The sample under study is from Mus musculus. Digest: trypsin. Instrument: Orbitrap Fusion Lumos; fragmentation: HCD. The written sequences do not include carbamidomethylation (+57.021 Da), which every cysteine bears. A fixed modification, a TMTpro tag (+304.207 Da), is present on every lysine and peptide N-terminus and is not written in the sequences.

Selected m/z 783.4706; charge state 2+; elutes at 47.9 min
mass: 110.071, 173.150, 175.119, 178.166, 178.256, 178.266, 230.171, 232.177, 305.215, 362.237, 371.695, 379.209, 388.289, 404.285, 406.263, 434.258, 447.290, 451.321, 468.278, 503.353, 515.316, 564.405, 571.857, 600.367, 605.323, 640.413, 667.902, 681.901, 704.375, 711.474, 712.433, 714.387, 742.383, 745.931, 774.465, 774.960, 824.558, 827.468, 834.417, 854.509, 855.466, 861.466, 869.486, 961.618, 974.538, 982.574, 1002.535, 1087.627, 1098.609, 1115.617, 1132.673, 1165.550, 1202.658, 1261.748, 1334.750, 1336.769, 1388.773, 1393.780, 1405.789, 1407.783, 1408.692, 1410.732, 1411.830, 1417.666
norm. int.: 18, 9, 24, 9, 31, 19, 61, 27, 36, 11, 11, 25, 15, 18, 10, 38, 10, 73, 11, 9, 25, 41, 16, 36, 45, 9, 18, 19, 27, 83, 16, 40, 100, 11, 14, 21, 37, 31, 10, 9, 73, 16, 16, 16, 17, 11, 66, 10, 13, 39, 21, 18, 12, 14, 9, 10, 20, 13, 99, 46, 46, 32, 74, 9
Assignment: EGNHLFLK
Assignment confidence: firm
Calculated monoisotopic mass: 1564.9223 Da | Precursor mass error: +2.8 ppm | Matched intensity: 47% | From protein: Titin (Ttn, A2ASS6) | Residues: 13147-13154 | Taxon: Mus musculus | Precursor neutral mass: 1564.927 Da | Order not fixed by the main ion series: G2-N3
What each peak is: {"742.383": "b4+", "711.474": "y3+", "451.321": "y1+", "855.466": "b5+", "1002.535": "b6+", "605.323": "b3+", "564.405": "y2+", "714.387": "a4+", "1115.617": "b7+", "434.258": "b1+", "824.558": "y4+", "305.215": "tag ion", "827.468": "a5+", "774.960": "p-NH3++", "1132.673": "y7+", "110.071": "H immonium", "974.538": "a6+", "961.618": "y5+", "774.465": "p-H2O++", "371.695": "b4++", "406.263": "a1+", "1087.627": "a7+"}